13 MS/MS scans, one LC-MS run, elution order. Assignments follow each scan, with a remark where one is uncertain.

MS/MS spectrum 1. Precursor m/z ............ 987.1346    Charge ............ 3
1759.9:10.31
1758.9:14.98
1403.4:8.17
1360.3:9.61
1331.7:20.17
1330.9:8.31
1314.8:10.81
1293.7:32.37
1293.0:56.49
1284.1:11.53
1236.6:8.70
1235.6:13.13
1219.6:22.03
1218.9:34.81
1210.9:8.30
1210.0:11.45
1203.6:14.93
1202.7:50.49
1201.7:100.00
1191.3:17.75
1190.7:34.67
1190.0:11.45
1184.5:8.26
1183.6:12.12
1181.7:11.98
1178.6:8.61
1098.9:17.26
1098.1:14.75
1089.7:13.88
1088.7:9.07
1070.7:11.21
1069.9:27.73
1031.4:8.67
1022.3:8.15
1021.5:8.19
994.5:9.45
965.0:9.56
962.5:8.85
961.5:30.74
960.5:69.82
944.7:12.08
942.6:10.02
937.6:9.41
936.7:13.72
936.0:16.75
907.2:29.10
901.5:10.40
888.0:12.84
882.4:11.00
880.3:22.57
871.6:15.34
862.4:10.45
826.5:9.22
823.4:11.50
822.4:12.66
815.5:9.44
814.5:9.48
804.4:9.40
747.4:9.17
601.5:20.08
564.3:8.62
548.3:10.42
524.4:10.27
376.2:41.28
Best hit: GPSGPQGPSGPP[Oxidation]GPKGNSGEP[Oxidation]GAP[Oxidation]GNKGDTGAK, 0.40
Measured neutral mass: 2958.382 Da
Ion assignments:
- y4, 376.2
- y6 +GD, 548.3
- y10, 960.5
- y12 +GA, 1088.7
- y13 +P[Oxidation], 1201.7
- y13(2+), 601.5
- y23(2+), 1069.9
- y24(2+) +G, 1098.1
- y27(2+) +GPS, 1218.9
- y31(2+), 1403.4
- b6, 524.4
- b10, 822.4
- b15, 1314.8
- b20, 1758.9
- b20(2+), 880.3
- b21(2+) +P[Oxidation], 936.7
- b29(2+), 1293.0
- b29(3+), 862.4
- y10-H2O, 942.6
- y13-H2O, 1183.6
- y18-H2O(2+), 814.5
- b7-NH3, 564.3
- b9-H2O, 747.4
- b10-H2O, 804.4
- b11-H2O, 901.5
- y20(2+) or y31(3+), 936.0
- y10+i, 961.5
- y13-H2O+i, 1184.5
- y13+i, 1202.7
- b20+i, 1759.9

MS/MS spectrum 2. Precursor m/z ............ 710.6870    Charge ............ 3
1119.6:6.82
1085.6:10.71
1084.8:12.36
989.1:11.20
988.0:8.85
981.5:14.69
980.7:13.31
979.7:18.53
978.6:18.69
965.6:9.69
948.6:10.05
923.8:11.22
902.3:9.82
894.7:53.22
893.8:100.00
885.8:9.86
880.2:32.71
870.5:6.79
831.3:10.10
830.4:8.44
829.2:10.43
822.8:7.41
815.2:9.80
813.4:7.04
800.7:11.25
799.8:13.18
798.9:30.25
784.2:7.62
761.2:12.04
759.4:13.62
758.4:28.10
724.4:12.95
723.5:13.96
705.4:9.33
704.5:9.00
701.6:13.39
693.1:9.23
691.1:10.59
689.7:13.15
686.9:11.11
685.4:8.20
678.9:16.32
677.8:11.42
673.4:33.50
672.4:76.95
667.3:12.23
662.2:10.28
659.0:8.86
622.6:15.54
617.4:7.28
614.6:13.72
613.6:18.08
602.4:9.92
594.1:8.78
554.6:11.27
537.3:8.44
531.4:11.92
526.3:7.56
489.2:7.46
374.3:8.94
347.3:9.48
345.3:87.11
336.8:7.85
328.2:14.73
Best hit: GPP[Oxidation]GERGGP[Oxidation]GPAGPRGVAGEP[Oxidation]GR, 0.50 / GP[Oxidation]PGERGGP[Oxidation]GPAGPRGVAGEP[Oxidation]GR, 0.10 / GP[Oxidation]P[Oxidation]GERGGPGPAGPRGVAGEP[Oxidation]GR, 0.10
The doubt is over which residue is modified.
Measured neutral mass: 2129.039 Da
Ion assignments, taking the likeliest candidate:
- y3 +P[Oxidation]GR, 345.3
- y5 +GE, 531.4
- y6 +A, 602.4
- y8 +GV, 758.4
- y17(2+), 761.2
- b7, 667.3
- b13, 1119.6
- b15(2+) +PR, 686.9
- b19(2+), 829.2
- b20(2+) +E, 893.8
- b22(2+) +P[Oxidation]G, 978.6
- y3-NH3, 328.2
- y8+i, 759.4

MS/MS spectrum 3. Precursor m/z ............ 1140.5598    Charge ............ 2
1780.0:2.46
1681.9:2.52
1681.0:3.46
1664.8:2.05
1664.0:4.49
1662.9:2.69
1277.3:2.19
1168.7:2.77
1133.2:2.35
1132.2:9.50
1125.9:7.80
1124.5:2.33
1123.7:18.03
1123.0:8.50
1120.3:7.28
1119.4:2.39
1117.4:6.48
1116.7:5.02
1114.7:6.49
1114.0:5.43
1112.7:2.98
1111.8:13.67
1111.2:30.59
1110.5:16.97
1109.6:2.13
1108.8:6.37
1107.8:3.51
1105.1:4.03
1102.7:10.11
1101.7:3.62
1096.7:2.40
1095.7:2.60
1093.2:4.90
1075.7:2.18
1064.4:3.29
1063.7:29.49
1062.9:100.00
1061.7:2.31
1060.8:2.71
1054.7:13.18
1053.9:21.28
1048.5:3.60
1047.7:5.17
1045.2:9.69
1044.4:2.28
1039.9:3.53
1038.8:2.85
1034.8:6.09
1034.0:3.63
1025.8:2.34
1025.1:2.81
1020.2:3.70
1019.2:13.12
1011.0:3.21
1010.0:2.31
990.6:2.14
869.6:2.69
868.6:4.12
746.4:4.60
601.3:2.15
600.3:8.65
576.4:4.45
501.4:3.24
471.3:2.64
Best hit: RGSP[Oxidation]GEAGSAGPAGPP[Oxidation]GLRGSP[Oxidation]GSR, 0.35
Measured neutral mass: 2279.105 Da
Ion assignments:
- y6, 576.4
- y19, 1681.0
- y22(2+) +P[Oxidation]GE, 990.6
- y24(2+) +GS, 1062.9
- b5, 471.3
- b6 +E, 600.3
- b13, 1111.2
- b14 +G, 1168.7
- y5-H2O, 501.4
- y11-NH3, 1095.7
- y19-H2O, 1662.9
- y19-NH3, 1664.0
- b10-H2O, 868.6
- b24(2+) or y24-H2O(2+), 1053.9
- b6+i, 601.3
- y19-NH3+i, 1664.8
- y19+i, 1681.9

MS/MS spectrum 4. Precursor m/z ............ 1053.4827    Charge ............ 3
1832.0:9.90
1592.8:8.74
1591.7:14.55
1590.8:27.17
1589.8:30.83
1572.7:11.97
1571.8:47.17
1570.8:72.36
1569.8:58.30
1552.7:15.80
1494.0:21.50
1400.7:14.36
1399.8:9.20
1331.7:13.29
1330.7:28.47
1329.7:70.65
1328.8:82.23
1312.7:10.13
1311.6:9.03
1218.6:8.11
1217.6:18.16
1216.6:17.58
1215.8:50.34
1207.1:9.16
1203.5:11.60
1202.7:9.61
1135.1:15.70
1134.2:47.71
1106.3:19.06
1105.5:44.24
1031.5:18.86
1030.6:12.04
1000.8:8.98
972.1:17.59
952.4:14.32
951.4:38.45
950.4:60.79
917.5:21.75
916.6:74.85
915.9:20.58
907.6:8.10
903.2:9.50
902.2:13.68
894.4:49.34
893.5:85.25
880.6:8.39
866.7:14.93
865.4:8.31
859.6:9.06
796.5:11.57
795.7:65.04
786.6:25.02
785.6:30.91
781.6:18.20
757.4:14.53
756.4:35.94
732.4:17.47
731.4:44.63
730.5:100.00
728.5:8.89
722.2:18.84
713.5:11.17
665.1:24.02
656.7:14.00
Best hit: GGP[Oxidation]GERGEHGPP[Oxidation]GPAGFP[Oxidation]GAP[Oxidation]GQNGEP[Oxidation]GAKGER, 0.35
Measured neutral mass: 3157.426 Da
Ion assignments:
- y7, 730.5
- y8 +E, 859.6
- y9 +G, 916.6
- y10 +N, 1030.6
- y12 +GQ, 1215.8
- y13 +P[Oxidation], 1328.8
- y13(2+), 665.1
- y16 +P[Oxidation]GA, 1569.8
- y16(2+), 785.6
- y23(2+), 1105.5
- b9, 893.5
- b10 +G, 950.4
- b13 +PP[Oxidation]G, 1217.6
- b16(2+) +PAG, 722.2
- b17 +F, 1589.8
- b17(2+), 795.7
- b19(2+) +P[Oxidation]G, 880.6
- y13-NH3, 1311.6
- b8 or y24(3+), 756.4
- b20(2+) or y28(3+), 915.9
- y14 or b30(2+), 1399.8
- y7+i, 731.4
- b9+i, 894.4
- y9+i, 917.5
- b10+i, 951.4
- b13+i, 1218.6
- y13+i, 1329.7
- b17+i, 1590.8

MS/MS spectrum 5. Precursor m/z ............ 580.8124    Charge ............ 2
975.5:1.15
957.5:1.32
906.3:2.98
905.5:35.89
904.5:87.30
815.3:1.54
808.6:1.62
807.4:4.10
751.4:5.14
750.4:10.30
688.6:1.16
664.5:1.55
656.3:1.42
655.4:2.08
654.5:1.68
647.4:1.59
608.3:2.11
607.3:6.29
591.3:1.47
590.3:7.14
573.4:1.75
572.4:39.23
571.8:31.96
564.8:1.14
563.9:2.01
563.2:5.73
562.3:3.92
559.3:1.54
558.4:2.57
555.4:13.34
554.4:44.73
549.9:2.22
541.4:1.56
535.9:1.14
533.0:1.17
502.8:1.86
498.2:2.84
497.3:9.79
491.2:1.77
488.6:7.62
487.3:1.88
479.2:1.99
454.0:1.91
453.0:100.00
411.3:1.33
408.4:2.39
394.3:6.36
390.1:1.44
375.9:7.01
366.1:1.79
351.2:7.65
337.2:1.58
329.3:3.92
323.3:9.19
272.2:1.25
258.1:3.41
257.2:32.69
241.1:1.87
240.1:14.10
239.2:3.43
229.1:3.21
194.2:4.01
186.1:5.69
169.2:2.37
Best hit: QGAPGPVGPAGPR, 0.99
Modified residues: none | Calculated monoisotopic mass: 1159.6098 Da | Intensity explained: 77% | Measured neutral mass: 1159.610 Da
Ion assignments:
- y3 +GPR, 329.3
- y5 +PA, 497.3
- y6 +G, 554.4
- y8 +PV, 750.4
- y8(2+), 375.9
- y9 +G, 807.4
- y10 +P, 904.5
- y10(2+), 453.0
- b2 +QG, 186.1
- b3 +A, 257.2
- b7, 607.3
- b2-NH3, 169.2
- b3-H2O, 239.2
- b3-NH3, 240.1
- b5-NH3, 394.3
- b7-NH3, 590.3
- a3, 229.1
- precursor-H2O(2+), 571.8
- y5+i, 498.2
- y6+i, 555.4
- b7-NH3+i, 591.3
- b7+i, 608.3
- y8+i, 751.4
- y9+i, 808.6
- y10+i, 905.5

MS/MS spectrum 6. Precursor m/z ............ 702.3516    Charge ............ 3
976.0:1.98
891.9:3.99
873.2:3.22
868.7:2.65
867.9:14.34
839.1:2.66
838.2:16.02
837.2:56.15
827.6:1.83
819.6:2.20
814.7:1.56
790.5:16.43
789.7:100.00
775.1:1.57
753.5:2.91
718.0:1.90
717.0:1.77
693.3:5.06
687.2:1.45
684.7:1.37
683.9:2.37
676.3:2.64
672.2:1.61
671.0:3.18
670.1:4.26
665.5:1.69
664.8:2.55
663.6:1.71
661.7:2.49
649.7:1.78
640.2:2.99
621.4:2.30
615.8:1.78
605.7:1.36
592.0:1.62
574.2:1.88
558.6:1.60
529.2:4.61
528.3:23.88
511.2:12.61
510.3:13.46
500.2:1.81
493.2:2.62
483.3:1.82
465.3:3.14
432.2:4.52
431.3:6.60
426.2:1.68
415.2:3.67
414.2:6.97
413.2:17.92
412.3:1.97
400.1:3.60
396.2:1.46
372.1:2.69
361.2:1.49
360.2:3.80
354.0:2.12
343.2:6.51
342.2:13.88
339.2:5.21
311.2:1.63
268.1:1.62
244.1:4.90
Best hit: AGDQGVP[Oxidation]GEP[Oxidation]GAVGPLGPRGER, 0.35
Measured neutral mass: 2104.033 Da
Ion assignments:
- y16(2+), 789.7
- y18(2+) +GV, 867.9
- b3 +AGD, 244.1
- b4 +Q, 372.1
- b6 +GV, 528.3
- b19(2+), 873.2
- b6-H2O, 510.3
- b6+i, 529.2

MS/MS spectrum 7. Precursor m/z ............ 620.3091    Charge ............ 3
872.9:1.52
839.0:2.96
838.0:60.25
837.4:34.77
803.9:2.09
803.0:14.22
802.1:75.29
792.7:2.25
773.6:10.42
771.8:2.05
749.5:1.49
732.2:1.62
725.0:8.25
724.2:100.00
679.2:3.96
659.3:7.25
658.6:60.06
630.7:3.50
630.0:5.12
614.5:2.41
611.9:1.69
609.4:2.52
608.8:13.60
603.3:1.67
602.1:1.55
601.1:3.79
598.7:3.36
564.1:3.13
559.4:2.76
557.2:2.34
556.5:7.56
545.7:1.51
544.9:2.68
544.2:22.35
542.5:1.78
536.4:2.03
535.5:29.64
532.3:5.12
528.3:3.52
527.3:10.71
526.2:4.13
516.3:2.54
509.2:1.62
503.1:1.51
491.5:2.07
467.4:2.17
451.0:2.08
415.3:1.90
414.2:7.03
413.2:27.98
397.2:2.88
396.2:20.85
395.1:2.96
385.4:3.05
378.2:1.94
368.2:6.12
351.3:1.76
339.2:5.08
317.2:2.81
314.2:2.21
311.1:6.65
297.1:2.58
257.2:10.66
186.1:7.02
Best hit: GQAGVMGFPGPKGTAGEP[Oxidation]GK, 0.70
Measured neutral mass: 1857.905 Da
Ion assignments:
- y3 +P[Oxidation]GK, 317.2
- y13(2+), 630.0
- y14(2+) +G, 658.6
- y15(2+) +M, 724.2
- y16(2+) +V, 773.6
- y17(2+) +G, 802.1
- y18(2+) +A, 837.4
- b3 +GQA, 257.2
- b4 +G, 314.2
- b5 +V, 413.2
- b6 +M, 544.2
- b4-NH3, 297.1
- b5-NH3, 396.2
- b6-NH3, 527.3
- b5-NH3+i, 397.2
- b5+i, 414.2
- b6-NH3+i, 528.3

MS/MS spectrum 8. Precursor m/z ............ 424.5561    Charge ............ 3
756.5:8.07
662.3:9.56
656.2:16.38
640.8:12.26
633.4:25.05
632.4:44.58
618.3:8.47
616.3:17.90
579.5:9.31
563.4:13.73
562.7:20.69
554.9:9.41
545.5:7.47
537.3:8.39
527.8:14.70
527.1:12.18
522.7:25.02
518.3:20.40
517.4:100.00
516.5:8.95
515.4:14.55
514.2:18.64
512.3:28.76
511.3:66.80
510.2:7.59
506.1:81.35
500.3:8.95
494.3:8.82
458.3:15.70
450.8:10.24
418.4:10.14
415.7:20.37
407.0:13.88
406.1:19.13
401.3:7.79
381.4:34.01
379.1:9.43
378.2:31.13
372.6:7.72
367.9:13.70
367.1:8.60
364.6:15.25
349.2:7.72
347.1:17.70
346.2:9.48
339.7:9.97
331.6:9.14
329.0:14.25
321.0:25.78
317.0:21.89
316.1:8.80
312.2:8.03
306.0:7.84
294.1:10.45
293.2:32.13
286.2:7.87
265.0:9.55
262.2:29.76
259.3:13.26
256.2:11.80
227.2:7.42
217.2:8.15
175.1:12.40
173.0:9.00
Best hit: no peptide assigned
Measured neutral mass: 1270.646 Da

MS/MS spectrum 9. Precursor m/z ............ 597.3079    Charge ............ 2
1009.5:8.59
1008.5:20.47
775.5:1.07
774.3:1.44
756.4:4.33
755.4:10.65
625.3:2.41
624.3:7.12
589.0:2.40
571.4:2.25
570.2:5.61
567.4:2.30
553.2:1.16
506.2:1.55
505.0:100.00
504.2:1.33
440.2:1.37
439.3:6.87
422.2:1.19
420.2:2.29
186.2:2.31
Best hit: GQPGVMGFP[Oxidation]GPK[Label:13C(6)], 0.70
Measured neutral mass: 1192.601 Da
Ion assignments:
- y4, 420.2
- y5 +F, 567.4
- y6 +G, 624.3
- y7 +M, 755.4
- y10 +PGV, 1008.5
- y10(2+), 505.0
- b2 +GQ, 186.2
- b5 +PGV, 439.3
- b6 +M, 570.2
- b8 +GF, 774.3
- b5-NH3, 422.2
- b6-NH3, 553.2
- b5+i, 440.2
- b6+i, 571.4
- y6+i, 625.3
- y10+i, 1009.5

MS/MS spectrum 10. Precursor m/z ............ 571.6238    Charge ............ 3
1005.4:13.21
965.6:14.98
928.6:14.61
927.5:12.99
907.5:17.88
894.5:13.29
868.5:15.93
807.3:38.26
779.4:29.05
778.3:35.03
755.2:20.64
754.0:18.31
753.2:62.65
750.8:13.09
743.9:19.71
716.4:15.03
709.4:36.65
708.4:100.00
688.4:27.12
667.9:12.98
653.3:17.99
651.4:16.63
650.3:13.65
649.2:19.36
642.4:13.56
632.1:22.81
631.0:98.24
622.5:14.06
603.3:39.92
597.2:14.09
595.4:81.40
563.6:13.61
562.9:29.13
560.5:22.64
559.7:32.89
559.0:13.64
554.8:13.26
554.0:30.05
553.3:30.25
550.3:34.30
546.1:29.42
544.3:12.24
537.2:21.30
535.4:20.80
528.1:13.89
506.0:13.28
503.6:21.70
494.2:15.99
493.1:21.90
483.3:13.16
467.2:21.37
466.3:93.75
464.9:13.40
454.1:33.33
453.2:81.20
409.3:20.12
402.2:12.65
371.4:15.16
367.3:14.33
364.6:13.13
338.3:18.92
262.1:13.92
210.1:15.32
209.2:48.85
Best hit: AHEDPVEKVIEGFSR, 0.99
Modified residues: none | Calculated monoisotopic mass: 1711.8529 Da | Intensity explained: 53% | Measured neutral mass: 1711.850 Da
Ion assignments:
- y2 +SR, 262.1
- y3 +F, 409.3
- y4 +G, 466.3
- y5 +E, 595.4
- y6 +I, 708.4
- y7 +V, 807.3
- y11(2+), 631.0
- y12(2+) +D, 688.4
- y13(2+) +E, 753.2
- b2 +AH, 209.2
- b3 +E, 338.3
- b4 +D, 453.2
- b5 +P, 550.3
- b7 +VE, 778.3
- b9(2+) +KV, 503.6
- b10(2+) +I, 559.7
- b4+i, 454.1
- y4+i, 467.2
- y6+i, 709.4

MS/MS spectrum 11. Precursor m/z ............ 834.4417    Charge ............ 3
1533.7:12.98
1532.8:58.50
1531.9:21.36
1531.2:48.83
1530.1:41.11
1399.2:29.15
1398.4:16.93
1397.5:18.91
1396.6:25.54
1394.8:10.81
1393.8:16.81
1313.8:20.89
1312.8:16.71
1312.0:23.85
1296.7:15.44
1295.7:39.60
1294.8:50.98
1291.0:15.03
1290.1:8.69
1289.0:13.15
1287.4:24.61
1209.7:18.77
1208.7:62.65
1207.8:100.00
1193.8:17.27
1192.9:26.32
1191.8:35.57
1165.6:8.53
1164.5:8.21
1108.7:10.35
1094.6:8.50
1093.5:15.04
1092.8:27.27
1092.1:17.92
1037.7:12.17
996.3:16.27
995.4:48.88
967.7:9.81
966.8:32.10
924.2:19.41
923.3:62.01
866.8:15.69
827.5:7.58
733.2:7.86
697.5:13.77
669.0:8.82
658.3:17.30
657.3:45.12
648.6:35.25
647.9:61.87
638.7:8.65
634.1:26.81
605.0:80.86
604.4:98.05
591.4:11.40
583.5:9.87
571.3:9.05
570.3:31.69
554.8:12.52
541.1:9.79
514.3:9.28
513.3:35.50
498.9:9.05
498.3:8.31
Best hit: GERGLP[Oxidation]GIAGALGEP[Oxidation]GPLGISGPP[Oxidation]GAR, 0.60
Measured neutral mass: 2500.303 Da
Ion assignments:
- y6, 570.3
- y7 +S, 657.3
- y9 +GI, 827.5
- y11 +PL, 1037.7
- y13 +P[Oxidation]G, 1207.8
- y13(2+), 604.4
- y14(2+) +E, 669.0
- y15 +G, 1393.8
- y15(2+), 697.5
- b11(2+), 498.3
- b12 +L, 1108.7
- b12(2+), 554.8
- b13 +G, 1165.6
- b13(2+), 583.5
- b14 +E, 1294.8
- b14(2+), 647.9
- b16(2+) +P[Oxidation]G, 733.2
- b19(2+) +PLG, 866.8
- b20(2+) +I, 923.3
- b21(2+) +S, 966.8
- b26(2+), 1164.5
- y5 or b5, 513.3
- y6+i, 571.3
- y7+i, 658.3
- y13+i, 1208.7
- b14+i, 1295.7
- y15+i, 1394.8

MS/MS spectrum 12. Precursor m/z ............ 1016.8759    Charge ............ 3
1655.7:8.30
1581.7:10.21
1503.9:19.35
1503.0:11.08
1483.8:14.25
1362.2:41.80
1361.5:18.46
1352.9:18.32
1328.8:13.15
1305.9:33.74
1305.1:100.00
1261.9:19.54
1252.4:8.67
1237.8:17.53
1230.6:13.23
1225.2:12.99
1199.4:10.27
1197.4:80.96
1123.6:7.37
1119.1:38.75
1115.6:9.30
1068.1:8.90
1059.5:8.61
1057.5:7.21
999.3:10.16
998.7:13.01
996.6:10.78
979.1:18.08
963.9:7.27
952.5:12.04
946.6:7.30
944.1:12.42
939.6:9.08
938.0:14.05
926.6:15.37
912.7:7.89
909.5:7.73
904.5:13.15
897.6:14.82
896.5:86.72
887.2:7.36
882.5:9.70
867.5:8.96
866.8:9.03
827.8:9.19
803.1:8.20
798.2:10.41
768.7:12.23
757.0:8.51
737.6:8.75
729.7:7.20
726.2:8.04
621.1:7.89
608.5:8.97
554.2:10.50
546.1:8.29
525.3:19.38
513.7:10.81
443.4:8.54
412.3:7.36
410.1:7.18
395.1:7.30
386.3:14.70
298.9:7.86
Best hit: GVGIISEGNETVEDIAARLN[Deamidated]IPVSQVNPR, 0.65 / GVGIISEGNETVEDIAARLNIPVSQ[Deamidated]VNPR, 0.10
The doubt is over which residue is modified.
Measured neutral mass: 3047.606 Da
Ion assignments, taking the likeliest candidate:
- y3 +NPR, 386.3
- y8, 896.5
- y11 +LN[Deamidated]I, 1237.8
- y14(2+) +AAR, 768.7
- y16(2+) +DI, 882.5
- y18(2+) +VE, 996.6
- y22(2+), 1197.4
- y23(2+) +E, 1261.9
- y24(2+) +S, 1305.1
- b11, 1057.5
- b17, 1655.7
- y25-H2O(2+), 1352.9
- b21-H2O(2+), 1068.1
- a5, 412.3
- y8+i, 897.6

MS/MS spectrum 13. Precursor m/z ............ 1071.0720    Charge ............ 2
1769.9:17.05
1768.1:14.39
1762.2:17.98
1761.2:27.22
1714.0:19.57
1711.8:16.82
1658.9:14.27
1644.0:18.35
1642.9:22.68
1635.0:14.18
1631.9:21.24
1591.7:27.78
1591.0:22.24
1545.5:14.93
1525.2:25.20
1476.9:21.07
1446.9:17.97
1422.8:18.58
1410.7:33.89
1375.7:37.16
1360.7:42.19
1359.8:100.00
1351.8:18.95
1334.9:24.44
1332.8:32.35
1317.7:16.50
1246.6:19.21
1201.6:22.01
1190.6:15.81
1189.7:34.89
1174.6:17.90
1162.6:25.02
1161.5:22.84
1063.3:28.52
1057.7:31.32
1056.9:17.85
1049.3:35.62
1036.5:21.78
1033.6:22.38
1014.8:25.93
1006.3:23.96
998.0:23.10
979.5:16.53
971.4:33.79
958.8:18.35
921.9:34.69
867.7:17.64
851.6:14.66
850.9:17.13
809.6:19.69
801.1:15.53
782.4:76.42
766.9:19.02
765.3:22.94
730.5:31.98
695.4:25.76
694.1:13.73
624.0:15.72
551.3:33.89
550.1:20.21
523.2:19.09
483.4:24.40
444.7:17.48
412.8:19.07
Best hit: QGPKGEQGPP[Oxidation]GIP[Oxidation]GPQGLPGIK, 0.20 / QGPKGEQGP[Oxidation]PGIP[Oxidation]GPQGLPGIK, 0.15
The doubt is over which residue is modified.
Measured neutral mass: 2140.129 Da
Ion assignments, taking the likeliest candidate:
- y8, 809.6
- y10 +P[Oxidation]G, 979.5
- y14, 1359.8
- b8, 782.4
- b12, 1162.6
- b14 +P[Oxidation]G, 1332.8
- y7-NH3, 695.4
- b8-NH3, 765.3
- b21(2+) or y21-H2O(2+), 998.0
- y14+i, 1360.7

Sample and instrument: Taxon: Mus musculus. Male mice were fed a heavy-lysine SILAC diet for 3-week pulses at different ages (weaning to 7 weeks, with or without a 3-week light chase; 12–15 weeks; 42–45 weeks). The study measured new protein incorporation into cartilage, bone, skin and plasma to follow proteome turnover during skeletal growth and ageing. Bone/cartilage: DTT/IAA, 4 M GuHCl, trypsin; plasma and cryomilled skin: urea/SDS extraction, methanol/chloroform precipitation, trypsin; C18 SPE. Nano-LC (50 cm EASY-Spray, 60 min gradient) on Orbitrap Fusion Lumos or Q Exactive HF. Sample conditions: treatment: pulsed SILAC heavy lysine diet. Protease: trypsin. Spectra were acquired by CID fragmentation. Expect fragment mass errors of up to 0.5 m/z.